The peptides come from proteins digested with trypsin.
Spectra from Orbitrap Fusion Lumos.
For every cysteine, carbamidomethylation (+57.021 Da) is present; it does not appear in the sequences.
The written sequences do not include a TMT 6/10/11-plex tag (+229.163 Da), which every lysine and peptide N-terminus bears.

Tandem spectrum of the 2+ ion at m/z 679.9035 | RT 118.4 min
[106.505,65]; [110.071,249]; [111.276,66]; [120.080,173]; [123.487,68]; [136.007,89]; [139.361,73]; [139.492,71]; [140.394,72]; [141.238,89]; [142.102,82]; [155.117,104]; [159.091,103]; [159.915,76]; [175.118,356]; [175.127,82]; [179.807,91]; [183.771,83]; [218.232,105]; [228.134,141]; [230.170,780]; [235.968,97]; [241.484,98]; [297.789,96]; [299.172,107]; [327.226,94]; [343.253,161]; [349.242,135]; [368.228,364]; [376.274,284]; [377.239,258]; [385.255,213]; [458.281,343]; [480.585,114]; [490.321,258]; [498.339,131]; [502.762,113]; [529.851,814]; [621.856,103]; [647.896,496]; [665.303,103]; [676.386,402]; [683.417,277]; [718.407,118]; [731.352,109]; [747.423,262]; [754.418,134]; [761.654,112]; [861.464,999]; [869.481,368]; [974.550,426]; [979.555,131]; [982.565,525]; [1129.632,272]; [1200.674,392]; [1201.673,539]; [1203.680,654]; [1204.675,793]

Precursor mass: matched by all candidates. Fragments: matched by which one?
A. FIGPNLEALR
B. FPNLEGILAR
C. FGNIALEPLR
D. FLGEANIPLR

Candidate D, FLGEANIPLR. Matched b and y ions by option: 5 for A, 3 for B, 5 for C and 12 for D.

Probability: 99%
Peak labels: 175.118: y_1; 385.255: y_3; 498.339: y_4; 683.417: y_6; 869.481: y_8; 982.565: y_9; 377.239: b_1; 490.321: b_2; 676.386: b_4; 747.423: b_5; 861.464: b_6; 974.550: b_7; 368.228: y_3-NH3; 349.242: a_1; 299.172: ANI internal; 120.080: Imm-F; 230.170: intact tag